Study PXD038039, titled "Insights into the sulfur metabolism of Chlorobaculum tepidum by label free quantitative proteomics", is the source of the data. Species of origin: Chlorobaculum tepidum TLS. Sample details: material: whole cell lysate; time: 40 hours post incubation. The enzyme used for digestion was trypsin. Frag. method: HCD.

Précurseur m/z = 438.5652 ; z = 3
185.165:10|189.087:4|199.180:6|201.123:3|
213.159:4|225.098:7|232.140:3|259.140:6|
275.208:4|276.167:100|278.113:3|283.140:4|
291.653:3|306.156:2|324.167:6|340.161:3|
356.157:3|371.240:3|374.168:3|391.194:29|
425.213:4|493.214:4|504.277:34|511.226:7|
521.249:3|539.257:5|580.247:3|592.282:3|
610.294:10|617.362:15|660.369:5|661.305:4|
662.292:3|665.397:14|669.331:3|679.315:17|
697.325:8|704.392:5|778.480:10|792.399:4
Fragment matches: 276.167 -> y2 +TR | 391.194 -> y3 +D | 504.277 -> y4 +L | 617.362 -> y5 +I | 704.392 -> y6 +S | 324.167 -> b3 +VSH | 425.213 -> b4 +T | 539.257 -> b5 +N | 610.294 -> b6 +A | 697.325 -> b7 +S | 259.140 -> y2-17 | 374.168 -> y3-17 | 306.156 -> b3-18 | 521.249 -> b5-18 | 592.282 -> b6-18 | 679.315 -> b7-18 | 340.161 -> b7-18^2 | 792.399 -> b8-18 | 669.331 -> a7 | 201.123 -> internal SI | 225.098 -> internal SH
Hits:
* VSHTNASILDTR (0.99)
Calculated monoisotopic mass: 1312.6735 Da
Error: +0.2 ppm
Intensity explained: 74%
Cleavages seen: 8 of 11